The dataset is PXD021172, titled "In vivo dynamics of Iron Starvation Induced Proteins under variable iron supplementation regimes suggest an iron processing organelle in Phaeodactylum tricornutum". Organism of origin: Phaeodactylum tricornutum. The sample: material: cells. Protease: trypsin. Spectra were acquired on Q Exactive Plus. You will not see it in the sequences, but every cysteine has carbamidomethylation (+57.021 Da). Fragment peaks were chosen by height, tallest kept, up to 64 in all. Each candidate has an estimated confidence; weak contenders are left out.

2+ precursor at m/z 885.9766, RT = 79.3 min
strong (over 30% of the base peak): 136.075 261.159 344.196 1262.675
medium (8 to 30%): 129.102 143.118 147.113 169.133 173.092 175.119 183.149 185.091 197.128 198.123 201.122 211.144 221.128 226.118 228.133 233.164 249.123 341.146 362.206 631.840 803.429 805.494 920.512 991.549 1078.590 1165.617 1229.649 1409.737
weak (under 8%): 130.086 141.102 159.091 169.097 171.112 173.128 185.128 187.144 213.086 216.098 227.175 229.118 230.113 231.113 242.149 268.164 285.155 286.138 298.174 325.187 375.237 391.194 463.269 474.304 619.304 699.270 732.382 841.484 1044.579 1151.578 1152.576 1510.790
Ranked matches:
- LFTFPSSADFAIVSIR (confidence 99%)
Monoisotopic mass: 1769.9352 Da
Precursor mass error: +1.9 ppm
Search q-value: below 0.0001
Source protein: Uncharacterized protein (PTTT1_LOCUS45452, A0A8J9X7E8)
Position in protein: 53-68
Organism: Phaeodactylum tricornutum
Measured neutral mass: 1769.939 Da
Order not shown by the fragments: L1-F2, F10-I12, S14-I15
Marked peaks: internal-SI-CO 173.128, y1 175.119, internal-PS 185.091, internal-AI 185.128, internal-SI 201.122, internal-FT-CO 221.128, internal-FT-H2O 231.113, a2 233.164, internal-FT 249.123, b2 261.159, b3-H2O 344.196, b3 362.206, y3 375.237, y4 474.304, y12++ 631.840, y7 805.494, y8 920.512, y9 991.549, y10 1078.590, y11 1165.617, y12 1262.675, y13 1409.737, y14 1510.790